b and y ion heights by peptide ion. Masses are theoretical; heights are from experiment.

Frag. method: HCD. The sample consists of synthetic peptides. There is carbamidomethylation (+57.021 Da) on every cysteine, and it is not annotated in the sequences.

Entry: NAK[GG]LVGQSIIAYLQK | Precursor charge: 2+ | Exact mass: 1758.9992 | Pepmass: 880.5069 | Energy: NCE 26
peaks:
147.113 = 0.04 [y1]
186.087 = 0.02 [b2]
275.171 = 0.12 [y2]
388.255 = 0.23 [y3]
428.225 = 0.63 [b3]
541.309 = 0.47 [b4]
551.319 = 0.21 [y4]
569.833 = 0.01 [b10(2+)]
605.351 = 0.04 [b11(2+)]
622.356 = 0.30 [y5]
640.378 = 0.58 [b5]
686.883 = 0.03 [b12(2+)]
697.399 = 0.08 [b6]
735.440 = 0.17 [y6]
743.425 = 0.02 [b13(2+)]
787.967 = 0.42 [y13(2+)]
807.454 = 0.02 [b14(2+)]
823.485 = 0.26 [y14(2+)]
825.458 = 0.11 [b7]
848.524 = 0.07 [y7]
912.490 = 0.04 [b8]
935.556 = 0.22 [y8]
1025.574 = 0.07 [b9]
1063.615 = 0.11 [y9]
1120.636 = 1.00 [y10]
1138.658 = 0.11 [b10]
1209.695 = 0.09 [b11]
1219.704 = 0.63 [y11]
1332.789 = 0.44 [y12]
1372.758 = 0.09 [b12]
1485.842 = 0.06 [b13]
1574.927 = 0.02 [y13]
1613.901 = 0.02 [b14]

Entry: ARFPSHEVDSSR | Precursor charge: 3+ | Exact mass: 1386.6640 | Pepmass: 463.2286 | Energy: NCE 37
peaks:
175.119 = 0.29 [y1]
228.146 = 0.19 [b2]
262.151 = 0.07 [y2]
280.153 = 0.01 [b5(2+)]
348.682 = 0.29 [b6(2+)]
349.183 = 0.95 [y3]
375.214 = 0.29 [b3]
413.204 = 0.24 [b7(2+)]
415.194 = 0.10 [y7(2+)]
458.710 = 0.03 [y8(2+)]
462.738 = 0.02 [b8(2+)]
464.210 = 0.50 [y4]
472.267 = 0.03 [b4]
507.236 = 0.02 [y9(2+)]
520.251 = 0.04 [b9(2+)]
559.299 = 1.00 [b5]
563.278 = 0.65 [y5]
580.770 = 0.02 [y10(2+)]
692.321 = 0.55 [y6]
696.358 = 0.16 [b6]
825.400 = 0.03 [b7]
829.380 = 0.04 [y7]
916.412 = 0.04 [y8]
1013.465 = 0.01 [y9]

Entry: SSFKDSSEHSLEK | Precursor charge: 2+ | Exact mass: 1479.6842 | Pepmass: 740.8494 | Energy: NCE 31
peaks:
147.113 = 0.16 [y1]
175.071 = 0.08 [b2]
276.155 = 0.20 [y2]
322.140 = 0.05 [b3]
389.239 = 0.16 [y3]
450.235 = 0.03 [b4]
476.271 = 0.32 [y4]
503.217 = 0.12 [b9(2+)]
516.236 = 0.05 [y9(2+)]
546.733 = 0.27 [b10(2+)]
565.262 = 0.25 [b5]
580.283 = 0.49 [y10(2+)]
603.275 = 0.12 [b11(2+)]
613.330 = 0.25 [y5]
652.294 = 0.06 [b6]
653.817 = 0.48 [y11(2+)]
667.797 = 0.44 [b12(2+)]
697.333 = 0.18 [y12(2+)]
742.373 = 0.07 [y6]
829.405 = 0.14 [y7]
868.368 = 0.11 [b8]
916.437 = 0.43 [y8]
1005.427 = 0.13 [b9]
1031.464 = 1.00 [y9]
1092.459 = 0.07 [b10]
1159.559 = 0.25 [y10]
1205.543 = 0.10 [b11]
1306.627 = 0.05 [y11]
1334.586 = 0.06 [b12]

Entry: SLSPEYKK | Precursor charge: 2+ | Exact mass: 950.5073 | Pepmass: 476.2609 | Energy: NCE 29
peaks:
147.113 = 0.07 [y1]
201.123 = 0.62 [b2]
275.208 = 0.07 [y2]
288.155 = 0.15 [b3]
332.687 = 0.20 [y5(2+)]
376.203 = 0.34 [y6(2+)]
432.745 = 0.03 [y7(2+)]
438.271 = 0.13 [y3]
567.314 = 0.07 [y4]
664.366 = 0.61 [y5]
751.398 = 1.00 [y6]

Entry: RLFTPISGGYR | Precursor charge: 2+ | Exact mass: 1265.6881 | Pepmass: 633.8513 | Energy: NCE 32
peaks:
175.119 = 0.75 [y1]
270.192 = 0.11 [b2]
308.184 = 0.05 [b5(2+)]
364.726 = 0.04 [b6(2+)]
375.201 = 0.07 [y7(2+)]
395.204 = 0.05 [y3]
417.261 = 0.13 [b3]
452.225 = 0.12 [y4]
465.264 = 0.04 [b9(2+)]
518.309 = 0.38 [b4]
539.257 = 0.16 [y5]
652.341 = 0.06 [y6]
728.445 = 0.36 [b6]
749.394 = 0.93 [y7]
815.477 = 0.26 [b7]
850.442 = 0.32 [y8]
872.499 = 0.20 [b8]
929.520 = 0.68 [b9]
997.510 = 0.84 [y9]
1092.584 = 0.40 [b10]
1110.594 = 1.00 [y10]